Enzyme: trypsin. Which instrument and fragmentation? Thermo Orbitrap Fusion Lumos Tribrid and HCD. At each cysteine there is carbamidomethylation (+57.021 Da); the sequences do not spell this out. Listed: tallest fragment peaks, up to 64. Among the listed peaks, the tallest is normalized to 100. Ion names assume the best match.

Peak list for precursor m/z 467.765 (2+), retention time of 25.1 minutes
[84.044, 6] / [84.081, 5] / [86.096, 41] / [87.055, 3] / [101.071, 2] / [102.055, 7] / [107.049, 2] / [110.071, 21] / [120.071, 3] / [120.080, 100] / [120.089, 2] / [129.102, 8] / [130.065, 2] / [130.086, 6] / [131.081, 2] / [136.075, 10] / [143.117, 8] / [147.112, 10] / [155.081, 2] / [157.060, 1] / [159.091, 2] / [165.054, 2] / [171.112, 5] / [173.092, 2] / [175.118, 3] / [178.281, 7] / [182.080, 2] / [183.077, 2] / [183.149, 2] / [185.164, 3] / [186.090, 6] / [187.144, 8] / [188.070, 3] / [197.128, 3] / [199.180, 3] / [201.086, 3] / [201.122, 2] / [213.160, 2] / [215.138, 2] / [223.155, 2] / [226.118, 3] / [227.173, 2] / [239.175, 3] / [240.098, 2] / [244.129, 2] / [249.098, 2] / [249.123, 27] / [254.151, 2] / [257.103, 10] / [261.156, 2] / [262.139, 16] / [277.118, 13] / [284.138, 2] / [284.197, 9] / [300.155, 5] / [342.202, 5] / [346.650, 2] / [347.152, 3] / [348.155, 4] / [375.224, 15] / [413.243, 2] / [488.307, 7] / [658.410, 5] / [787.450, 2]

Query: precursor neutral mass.
Neutral mass: 933.515 Da; formula: (m/z − 1.00728) × 2.

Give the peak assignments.
147.112 y1, 262.139 y2, 375.224 y3, 488.307 y4, 658.410 y6, 787.450 y7, 277.118 b2, 348.155 b3, 129.102 y1-H2O, 130.086 y1-NH3, 244.129 y2-H2O, 249.123 a2, 143.117 internal AV-CO, 171.112 internal AV, 173.092 internal EA-CO, 183.077 internal EA-H2O, 185.164 internal VI-CO, 199.180 internal IL-CO, 201.086 internal EA, 213.160 internal VI, 227.173 internal IL, 284.197 internal AVI, 300.155 internal EAV, 342.202 internal ILD, 84.044 imm(E-H2O), 84.081 imm(K-NH3), 86.096 imm(L/I), 102.055 imm(E), 120.080 imm(F)

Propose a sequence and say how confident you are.
FEAVILDK (very high)

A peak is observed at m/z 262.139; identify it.
Identity of m/z 262.139: y2 - the last 2 residues (DK), charge 1+.

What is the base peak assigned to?
For m/z 120.080, the assignment is imm(F): the immonium ion of phenylalanine.

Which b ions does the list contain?
b2 and b3.

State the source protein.
Calsyntenin-3 (CLSTN3, Q9BQT9), residues 77 to 84.